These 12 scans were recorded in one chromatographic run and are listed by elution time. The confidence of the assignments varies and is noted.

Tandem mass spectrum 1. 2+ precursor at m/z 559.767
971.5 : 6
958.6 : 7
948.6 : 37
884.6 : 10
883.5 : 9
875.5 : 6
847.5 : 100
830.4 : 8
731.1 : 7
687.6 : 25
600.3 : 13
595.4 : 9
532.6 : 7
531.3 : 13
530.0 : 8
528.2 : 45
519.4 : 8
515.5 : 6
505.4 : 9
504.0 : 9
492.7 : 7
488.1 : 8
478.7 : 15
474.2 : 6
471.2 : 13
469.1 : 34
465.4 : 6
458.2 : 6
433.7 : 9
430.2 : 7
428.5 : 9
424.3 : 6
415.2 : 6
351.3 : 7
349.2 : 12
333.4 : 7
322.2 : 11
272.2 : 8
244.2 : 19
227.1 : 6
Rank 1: [Carbamidomethyl]-ITC[Carbamidomethyl]SGDALPK
How sure: 75%
Runners-up: other (25%)
Neutral mass: 1117.519 Da
Annotation: 428.5 (y4), 600.3 (y6), 687.6 (y7), 847.5 (y8), 424.3 (y8²⁺), 948.6 (y9), 272.2 (b2), 519.4 (b4), 875.5 (b8), 227.1 (y2-NH3), 830.4 (y8-NH3), 244.2 (y2 or a2)

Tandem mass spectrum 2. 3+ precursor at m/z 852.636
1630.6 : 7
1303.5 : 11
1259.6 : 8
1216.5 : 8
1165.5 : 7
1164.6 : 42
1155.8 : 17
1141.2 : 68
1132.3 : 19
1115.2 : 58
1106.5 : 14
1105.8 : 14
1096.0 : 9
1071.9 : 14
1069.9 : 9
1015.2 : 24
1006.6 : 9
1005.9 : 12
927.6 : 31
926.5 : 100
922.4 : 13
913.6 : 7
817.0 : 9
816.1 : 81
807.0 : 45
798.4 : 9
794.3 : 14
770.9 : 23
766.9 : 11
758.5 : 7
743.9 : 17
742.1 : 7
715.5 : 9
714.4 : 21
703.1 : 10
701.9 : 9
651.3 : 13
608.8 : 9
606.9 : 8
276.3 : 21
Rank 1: EVVSLTEAC[Carbamidomethyl]C[Carbamidomethyl]AEGADPDC[Carbamidomethyl]YDTR plus a calcium ion in place of two protons (+37.947 Da), site not determined
How sure: 40%
Runners-up: other (60%)
Neutral mass: 2554.886 Da
Annotation: 276.3 (y2), 714.4 (y5), 926.5 (y7), 1015.2 (y17²⁺), 1115.2 (y19²⁺), 1164.6 (y20²⁺), 758.5 (b7), 1630.6 (b15), 816.1 (b15²⁺), 1141.2 (b20²⁺), 1005.9 (y17-H2O²⁺), 1155.8 (y20-H2O²⁺), 807.0 (b15-H2O²⁺), 1132.3 (b20-H2O²⁺), 715.5 (y5 isotope), 927.6 (y7 isotope)

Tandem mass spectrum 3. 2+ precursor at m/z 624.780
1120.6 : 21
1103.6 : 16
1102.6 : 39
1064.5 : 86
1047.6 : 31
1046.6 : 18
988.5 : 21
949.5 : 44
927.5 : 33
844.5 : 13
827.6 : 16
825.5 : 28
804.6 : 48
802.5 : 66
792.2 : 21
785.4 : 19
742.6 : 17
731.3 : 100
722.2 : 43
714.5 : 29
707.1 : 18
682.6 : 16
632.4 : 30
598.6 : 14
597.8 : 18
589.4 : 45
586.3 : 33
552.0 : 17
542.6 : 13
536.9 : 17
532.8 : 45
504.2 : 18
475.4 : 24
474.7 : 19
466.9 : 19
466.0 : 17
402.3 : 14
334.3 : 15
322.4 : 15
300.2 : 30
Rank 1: ALDFAVGEYNK plus a sodium ion in place of a proton (+21.982 Da), site not determined
How sure: 90%
Runners-up: nothing close
Neutral mass: 1247.545 Da
Annotation: 632.4 (y5), 731.3 (y6), 802.5 (y7), 949.5 (y8), 475.4 (y8²⁺), 1064.5 (y9), 532.8 (y9²⁺), 589.4 (y10²⁺), 300.2 (b3), 825.5 (b8), 988.5 (b9), 1102.6 (b10), 714.5 (y6-NH3), 785.4 (y7-NH3), 1046.6 (y9-H2O), 1103.6 (b10 isotope)

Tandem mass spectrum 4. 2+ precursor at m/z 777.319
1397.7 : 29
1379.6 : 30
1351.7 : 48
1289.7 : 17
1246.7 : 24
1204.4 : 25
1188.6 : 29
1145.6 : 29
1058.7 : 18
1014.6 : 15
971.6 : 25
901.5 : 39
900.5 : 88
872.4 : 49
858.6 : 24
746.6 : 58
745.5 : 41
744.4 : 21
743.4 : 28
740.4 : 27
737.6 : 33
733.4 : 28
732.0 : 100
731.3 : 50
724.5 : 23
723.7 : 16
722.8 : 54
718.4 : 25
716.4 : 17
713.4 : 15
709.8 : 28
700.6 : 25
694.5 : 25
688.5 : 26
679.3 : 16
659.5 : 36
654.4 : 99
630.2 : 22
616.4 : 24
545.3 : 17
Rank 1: unidentified
Neutral mass: 1552.623 Da

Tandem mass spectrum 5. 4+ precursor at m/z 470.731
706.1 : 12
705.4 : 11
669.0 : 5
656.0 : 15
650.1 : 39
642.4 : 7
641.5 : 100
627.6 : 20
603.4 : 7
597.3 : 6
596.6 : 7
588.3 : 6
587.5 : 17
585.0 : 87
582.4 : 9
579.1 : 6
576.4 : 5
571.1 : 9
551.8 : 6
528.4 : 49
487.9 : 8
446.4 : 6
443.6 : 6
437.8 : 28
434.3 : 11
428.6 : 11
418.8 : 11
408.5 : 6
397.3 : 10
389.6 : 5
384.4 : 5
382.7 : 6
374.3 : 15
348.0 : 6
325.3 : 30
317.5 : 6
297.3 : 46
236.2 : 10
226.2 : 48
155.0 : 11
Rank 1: VHQYFNVELIQPGAVK + a potassium ion in place of a proton (+37.956 Da) (site open)
How sure: 40%
Runners-up: other (60%)
Neutral mass: 1878.895 Da
Annotation: 374.3 (y4), 236.2 (y5²⁺), 603.4 (y11²⁺), 585.0 (b9²⁺), 641.5 (b10²⁺), 705.4 (b11²⁺), 582.4 (y6-NH3), 528.4 (b8²⁺ or b4)

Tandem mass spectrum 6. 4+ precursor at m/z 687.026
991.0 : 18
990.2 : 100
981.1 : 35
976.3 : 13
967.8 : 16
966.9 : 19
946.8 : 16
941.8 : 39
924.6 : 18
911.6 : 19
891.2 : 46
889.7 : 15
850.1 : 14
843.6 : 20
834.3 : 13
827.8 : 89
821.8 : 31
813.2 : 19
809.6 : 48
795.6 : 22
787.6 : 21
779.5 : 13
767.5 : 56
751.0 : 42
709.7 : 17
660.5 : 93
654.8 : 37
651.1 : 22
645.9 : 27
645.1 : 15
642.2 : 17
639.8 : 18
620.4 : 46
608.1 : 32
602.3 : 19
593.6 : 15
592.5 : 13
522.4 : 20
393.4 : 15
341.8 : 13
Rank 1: HQPQEFPTYVEPTNDEIC[Carbamidomethyl]EAFR and a calcium ion in place of two protons (+37.947 Da), position not fixed by the fragments
How sure: 40%
Runners-up: other (60%)
Neutral mass: 2744.075 Da
Annotation: 393.4 (y3), 522.4 (y4), 795.6 (y6), 924.6 (y7), 809.6 (y13²⁺), 891.2 (y14²⁺), 941.8 (y15²⁺), 990.2 (y16²⁺), 620.4 (b5), 767.5 (b6), 911.6 (b15²⁺), 976.3 (b16²⁺)

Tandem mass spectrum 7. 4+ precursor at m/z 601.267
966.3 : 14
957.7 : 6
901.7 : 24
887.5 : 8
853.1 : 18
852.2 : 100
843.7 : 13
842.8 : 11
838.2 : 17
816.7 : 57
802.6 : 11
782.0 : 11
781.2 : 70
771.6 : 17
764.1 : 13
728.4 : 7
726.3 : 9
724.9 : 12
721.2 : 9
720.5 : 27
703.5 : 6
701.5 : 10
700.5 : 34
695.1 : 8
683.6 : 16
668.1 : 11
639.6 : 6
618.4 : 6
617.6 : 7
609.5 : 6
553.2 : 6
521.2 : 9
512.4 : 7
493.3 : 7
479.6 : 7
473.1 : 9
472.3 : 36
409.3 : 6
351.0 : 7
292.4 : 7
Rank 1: not identified
Neutral mass: 2401.039 Da

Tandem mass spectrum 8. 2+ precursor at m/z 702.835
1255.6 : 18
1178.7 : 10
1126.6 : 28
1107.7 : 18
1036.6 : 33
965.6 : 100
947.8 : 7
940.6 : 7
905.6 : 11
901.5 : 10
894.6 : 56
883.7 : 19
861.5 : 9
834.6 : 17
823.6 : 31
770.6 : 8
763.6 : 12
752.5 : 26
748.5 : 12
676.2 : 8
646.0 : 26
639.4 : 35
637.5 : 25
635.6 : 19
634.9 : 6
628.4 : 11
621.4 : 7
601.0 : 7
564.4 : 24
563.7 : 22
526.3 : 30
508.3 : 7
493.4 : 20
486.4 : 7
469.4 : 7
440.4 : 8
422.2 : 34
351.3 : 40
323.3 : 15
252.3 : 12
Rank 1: EPAAAAAALLGGEEI with a sodium ion in place of a proton (+21.982 Da) (unlocalised)
How sure: 90%
Runners-up: nothing close
Neutral mass: 1403.655 Da
Annotation: 469.4 (y4), 526.3 (y5), 639.4 (y6), 752.5 (y7), 823.6 (y8), 894.6 (y9), 965.6 (y10), 1036.6 (y11), 1107.7 (y12), 1178.7 (y13), 440.4 (b5), 508.3 (y5-H2O), 621.4 (y6-H2O), 351.3 (b4-H2O), 422.2 (b5-H2O), 493.4 (b6-H2O), 564.4 (b7-H2O), 748.5 (b9-H2O), 861.5 (b10-H2O), 1126.6 (b13-H2O), 1255.6 (b14-H2O)

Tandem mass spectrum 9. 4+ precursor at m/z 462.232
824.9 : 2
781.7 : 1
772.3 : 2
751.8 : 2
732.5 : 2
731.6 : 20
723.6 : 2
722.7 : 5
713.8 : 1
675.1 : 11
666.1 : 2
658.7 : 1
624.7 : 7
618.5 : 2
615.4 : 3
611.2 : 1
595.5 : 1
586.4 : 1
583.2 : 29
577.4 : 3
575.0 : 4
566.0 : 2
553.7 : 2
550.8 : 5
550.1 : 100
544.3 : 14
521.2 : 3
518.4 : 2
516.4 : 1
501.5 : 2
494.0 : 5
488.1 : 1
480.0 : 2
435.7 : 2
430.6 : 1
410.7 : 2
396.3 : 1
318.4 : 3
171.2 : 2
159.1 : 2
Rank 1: no reliable match
Neutral mass: 1844.899 Da

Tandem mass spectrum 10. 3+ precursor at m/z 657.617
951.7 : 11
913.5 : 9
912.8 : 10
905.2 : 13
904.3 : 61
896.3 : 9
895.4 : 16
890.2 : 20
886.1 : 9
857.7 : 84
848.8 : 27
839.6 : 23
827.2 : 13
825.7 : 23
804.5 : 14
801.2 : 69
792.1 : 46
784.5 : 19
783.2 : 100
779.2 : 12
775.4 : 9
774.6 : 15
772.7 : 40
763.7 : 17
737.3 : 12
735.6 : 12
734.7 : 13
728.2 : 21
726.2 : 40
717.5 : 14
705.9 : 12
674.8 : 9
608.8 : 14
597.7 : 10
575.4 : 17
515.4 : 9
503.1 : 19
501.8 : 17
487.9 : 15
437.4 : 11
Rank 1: EQLGPVTQEFWDNLEK and a calcium ion in place of two protons (+37.947 Da), position not fixed by the fragments
How sure: 40%
Runners-up: other (60%)
Neutral mass: 1969.829 Da
Annotation: 503.1 (y4), 804.5 (y6), 772.7 (y12²⁺), 801.2 (y13²⁺), 857.7 (y14²⁺), 792.1 (b13²⁺), 575.4 (b10-H2O²⁺)

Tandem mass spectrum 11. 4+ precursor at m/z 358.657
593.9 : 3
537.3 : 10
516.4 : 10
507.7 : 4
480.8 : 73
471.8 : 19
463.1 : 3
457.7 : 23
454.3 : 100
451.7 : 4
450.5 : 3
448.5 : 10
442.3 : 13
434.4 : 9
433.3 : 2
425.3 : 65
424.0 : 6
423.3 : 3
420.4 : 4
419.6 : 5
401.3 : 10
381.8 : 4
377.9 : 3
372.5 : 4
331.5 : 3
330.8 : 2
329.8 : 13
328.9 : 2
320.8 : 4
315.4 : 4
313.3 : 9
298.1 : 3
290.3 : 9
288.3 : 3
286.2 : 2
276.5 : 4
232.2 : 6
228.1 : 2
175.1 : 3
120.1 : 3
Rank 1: ASSIIDELFQDR + a calcium ion in place of two protons (+37.947 Da) (site open)
How sure: 40%
Runners-up: other (60%)
Neutral mass: 1430.599 Da
Annotation: 175.1 (y1), 290.3 (y2), 480.8 (y7²⁺), 537.3 (y8²⁺), 593.9 (y9²⁺), 313.3 (b6²⁺), 434.4 (b8²⁺), 471.8 (y7-H2O²⁺), 228.1 (b3-H2O), 454.3 (b5-H2O), 425.3 (b8-H2O²⁺), 120.1 (imm. F)

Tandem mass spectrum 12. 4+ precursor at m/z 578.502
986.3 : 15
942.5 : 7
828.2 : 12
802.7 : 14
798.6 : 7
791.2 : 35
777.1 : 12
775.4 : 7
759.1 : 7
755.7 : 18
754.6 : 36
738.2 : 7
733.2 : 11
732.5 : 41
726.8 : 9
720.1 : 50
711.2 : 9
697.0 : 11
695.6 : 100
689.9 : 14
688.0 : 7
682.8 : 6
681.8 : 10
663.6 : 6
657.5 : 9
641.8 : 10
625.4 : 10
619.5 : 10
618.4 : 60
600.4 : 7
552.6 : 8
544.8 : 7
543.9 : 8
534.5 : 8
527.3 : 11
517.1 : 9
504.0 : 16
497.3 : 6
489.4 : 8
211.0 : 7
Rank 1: VQLSNDFDEYIM[Oxidation]AIEQTIK + a calcium ion in place of two protons (+37.947 Da) (site open)
How sure: 40%
Runners-up: other (60%)
Neutral mass: 2309.979 Da
Annotation: 489.4 (y4), 618.4 (y5), 802.7 (y7), 697.0 (y11²⁺), 754.6 (y12²⁺), 828.2 (y13²⁺), 942.5 (y15²⁺), 986.3 (y16²⁺), 657.5 (b6), 543.9 (b9²⁺), 625.4 (b10²⁺), 681.8 (b11²⁺), 791.2 (b13²⁺), 600.4 (y5-H2O), 688.0 (y11-H2O²⁺), 619.5 (y5 isotope)

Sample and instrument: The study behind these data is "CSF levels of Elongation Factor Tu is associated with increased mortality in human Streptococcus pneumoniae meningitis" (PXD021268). This sample is of Homo sapiens origin. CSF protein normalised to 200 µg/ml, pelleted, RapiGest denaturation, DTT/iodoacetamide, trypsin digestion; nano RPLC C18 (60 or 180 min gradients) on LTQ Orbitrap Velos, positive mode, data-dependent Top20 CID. Conditions of this sample: material: cerebrospinal fluid; clinical group: pneumococcal meningitis; time: hospital admission, before antibiotics. Protease used: trypsin. Dissociation method: CID. Fragment m/z values are accurate only to about 0.5.